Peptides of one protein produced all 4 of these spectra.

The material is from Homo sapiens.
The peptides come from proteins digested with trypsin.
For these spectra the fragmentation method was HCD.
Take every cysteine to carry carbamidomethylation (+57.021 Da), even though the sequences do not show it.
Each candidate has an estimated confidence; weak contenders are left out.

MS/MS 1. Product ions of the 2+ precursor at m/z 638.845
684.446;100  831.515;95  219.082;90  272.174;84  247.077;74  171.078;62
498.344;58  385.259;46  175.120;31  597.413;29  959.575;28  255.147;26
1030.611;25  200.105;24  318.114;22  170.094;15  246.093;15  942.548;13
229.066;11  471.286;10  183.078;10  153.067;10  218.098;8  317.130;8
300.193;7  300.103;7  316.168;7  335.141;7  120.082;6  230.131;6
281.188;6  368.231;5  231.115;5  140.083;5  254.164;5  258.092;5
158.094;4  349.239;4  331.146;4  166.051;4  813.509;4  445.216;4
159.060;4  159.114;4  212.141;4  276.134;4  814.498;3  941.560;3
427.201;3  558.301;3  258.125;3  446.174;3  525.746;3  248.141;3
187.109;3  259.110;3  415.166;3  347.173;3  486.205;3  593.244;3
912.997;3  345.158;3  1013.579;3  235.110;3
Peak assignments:
| m/z | ion |
|---|---|
| 175.120 | y1 |
| 272.174 | y2 |
| 385.259 | y3 |
| 498.344 | y4 |
| 597.413 | y5 |
| 684.446 | y6 |
| 831.515 | y7 |
| 959.575 | y8 |
| 1030.611 | y9 |
| 247.077 | b2 |
| 318.114 | b3 |
| 446.174 | b4 |
| 593.244 | b5 |
| 158.094 | y1-NH3 |
| 254.164 | y2-H2O |
| 255.147 | y2-NH3 |
| 368.231 | y3-NH3 |
| 813.509 | y7-H2O |
| 941.560 | y8-H2O |
| 942.548 | y8-NH3 |
| 471.286 | y8-H2O 2+ |
| 1013.579 | y9-NH3 |
| 229.066 | b2-H2O |
| 300.103 | b3-H2O |
| 219.082 | a2 |
| 159.114 | internal SV-CO |
| 187.109 | internal SV |
| 200.105 | internal AQ |
| 235.110 | internal FS |
| 248.141 | internal QF-CO |
| 276.134 | internal QF |
| 300.193 | internal SVL |
| 331.146 | internal MAQ |
| 347.173 | internal AQF |
| 120.082 | Imm-F |
Candidate: N[Deamidated]MAQFSVLLPR
Probability: 0.99
Close rivals: none in contention

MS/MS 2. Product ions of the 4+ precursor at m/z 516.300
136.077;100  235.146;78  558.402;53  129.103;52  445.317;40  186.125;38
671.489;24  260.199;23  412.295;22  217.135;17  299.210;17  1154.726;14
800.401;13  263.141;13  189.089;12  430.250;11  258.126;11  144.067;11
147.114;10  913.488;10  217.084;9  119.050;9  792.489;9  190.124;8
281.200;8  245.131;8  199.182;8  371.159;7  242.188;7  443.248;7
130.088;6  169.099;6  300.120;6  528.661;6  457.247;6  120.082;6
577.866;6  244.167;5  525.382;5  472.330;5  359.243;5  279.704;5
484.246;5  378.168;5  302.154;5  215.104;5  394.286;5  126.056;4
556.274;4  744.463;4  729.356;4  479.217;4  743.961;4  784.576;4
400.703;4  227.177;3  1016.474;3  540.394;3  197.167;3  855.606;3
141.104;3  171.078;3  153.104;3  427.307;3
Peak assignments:
| m/z | ion |
|---|---|
| 147.114 | y1 |
| 260.199 | y2 |
| 445.317 | y4 |
| 558.402 | y5 |
| 279.704 | y5 2+ |
| 671.489 | y6 |
| 784.576 | y7 |
| 855.606 | y8 |
| 1154.726 | y11 |
| 577.866 | y11 2+ |
| 743.961 | y14 2+ |
| 792.489 | y15 2+ |
| 528.661 | y15 3+ |
| 263.141 | b2 |
| 378.168 | b3 |
| 479.217 | b4 |
| 129.103 | y1-H2O |
| 130.088 | y1-NH3 |
| 242.188 | y2-H2O |
| 427.307 | y4-H2O |
| 245.131 | b2-H2O |
| 235.146 | a2 |
| 186.125 | internal GK |
| 189.089 | internal DT-CO |
| 199.182 | internal LI-CO |
| 215.104 | internal VD |
| 217.084 | internal DT |
| 227.177 | internal LI |
| 299.210 | internal LGK |
| 300.120 | internal PSD |
| 302.154 | internal PFG |
| 371.159 | internal PSDA |
| 412.295 | internal ILGK |
| 430.250 | internal PFGK |
| 484.246 | internal PSDAL |
| 120.082 | Imm-F |
| 136.077 | Imm-Y |
| 744.463 | y14 2+ isotope |
Candidate: YVDTPFGKPSDALILGKIK
Probability: 0.99
Close rivals: none in contention

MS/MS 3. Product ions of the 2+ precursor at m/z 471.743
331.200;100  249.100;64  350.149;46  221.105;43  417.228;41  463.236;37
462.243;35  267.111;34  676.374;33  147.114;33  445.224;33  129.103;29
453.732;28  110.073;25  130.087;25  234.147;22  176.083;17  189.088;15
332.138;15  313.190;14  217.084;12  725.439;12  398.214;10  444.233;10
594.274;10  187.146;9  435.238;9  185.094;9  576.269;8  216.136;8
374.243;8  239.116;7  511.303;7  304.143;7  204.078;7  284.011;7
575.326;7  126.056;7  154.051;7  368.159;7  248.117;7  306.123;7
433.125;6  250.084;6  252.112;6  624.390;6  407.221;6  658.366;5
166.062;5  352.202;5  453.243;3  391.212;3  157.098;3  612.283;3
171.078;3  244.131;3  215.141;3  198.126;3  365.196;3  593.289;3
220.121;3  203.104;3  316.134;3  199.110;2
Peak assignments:
| m/z | ion |
|---|---|
| 147.114 | y1 |
| 234.147 | y2 |
| 331.200 | y3 |
| 462.243 | y4 |
| 575.326 | y5 |
| 676.374 | y6 |
| 407.221 | y7 2+ |
| 267.111 | b2 |
| 368.159 | b3 |
| 612.283 | b5 |
| 129.103 | y1-H2O |
| 130.087 | y1-NH3 |
| 216.136 | y2-H2O |
| 313.190 | y3-H2O |
| 444.233 | y4-H2O |
| 658.366 | y6-H2O |
| 398.214 | y7-H2O 2+ |
| 249.100 | b2-H2O |
| 250.084 | b2-NH3 |
| 350.149 | b3-H2O |
| 463.236 | b4-H2O |
| 594.274 | b5-H2O |
| 239.116 | a2 |
| 157.098 | internal PS-CO |
| 185.094 | internal PS |
| 187.146 | internal TI-CO |
| 215.141 | internal TI |
| 316.134 | internal MPS |
| 352.202 | internal HTI |
| 110.073 | Imm-H |
Candidate: Q[Deamidated]HTIMPSK
Probability: 0.99
Close rivals: none in contention

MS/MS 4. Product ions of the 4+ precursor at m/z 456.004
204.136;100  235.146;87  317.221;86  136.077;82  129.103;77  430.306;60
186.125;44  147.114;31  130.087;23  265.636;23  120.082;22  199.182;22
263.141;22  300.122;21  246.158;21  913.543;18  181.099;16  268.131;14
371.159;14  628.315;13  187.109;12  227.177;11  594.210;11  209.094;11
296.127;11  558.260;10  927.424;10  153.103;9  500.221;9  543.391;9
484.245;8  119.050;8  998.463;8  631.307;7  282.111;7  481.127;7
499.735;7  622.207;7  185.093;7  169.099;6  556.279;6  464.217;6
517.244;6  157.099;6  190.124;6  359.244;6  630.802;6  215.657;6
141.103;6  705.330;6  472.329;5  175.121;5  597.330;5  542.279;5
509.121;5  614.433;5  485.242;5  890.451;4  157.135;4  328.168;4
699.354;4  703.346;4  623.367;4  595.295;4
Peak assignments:
| m/z | ion |
|---|---|
| 147.114 | y1 |
| 204.136 | y2 |
| 317.221 | y3 |
| 430.306 | y4 |
| 215.657 | y4 2+ |
| 543.391 | y5 |
| 614.433 | y6 |
| 913.543 | y9 |
| 623.367 | y12 2+ |
| 263.141 | b2 |
| 129.103 | y1-H2O |
| 130.087 | y1-NH3 |
| 186.125 | y2-H2O |
| 187.109 | y2-NH3 |
| 558.260 | b5-H2O |
| 705.330 | b6-H2O |
| 890.451 | b8-H2O |
| 630.802 | b12-H2O 2+ |
| 235.146 | a2 |
| 157.099 | internal PS-CO |
| 185.093 | internal PS |
| 199.182 | internal LI-CO |
| 227.177 | internal LI |
| 282.111 | internal PSD-H2O |
| 300.122 | internal PSD |
| 371.159 | internal PSDA |
| 484.245 | internal PSDAL |
| 597.330 | internal PSDALI |
| 120.082 | Imm-F |
| 136.077 | Imm-Y |
| 631.307 | b12-H2O 2+ isotope |
Candidate: YVDTPFGKPSDALILGK
Probability: 0.99
Close rivals: none in contention

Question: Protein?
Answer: S-methyl-5'-thioadenosine phosphorylase (MTAP, Q13126).

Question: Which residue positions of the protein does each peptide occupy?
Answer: YVDTPFGKPSDALILGK (33-49), YVDTPFGKPSDALILGKIK (33-51), QHTIMPSK (64-71), NMAQFSVLLPR (272-282).

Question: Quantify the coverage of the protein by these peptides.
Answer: covered=38; length=283 residues; coverage=13%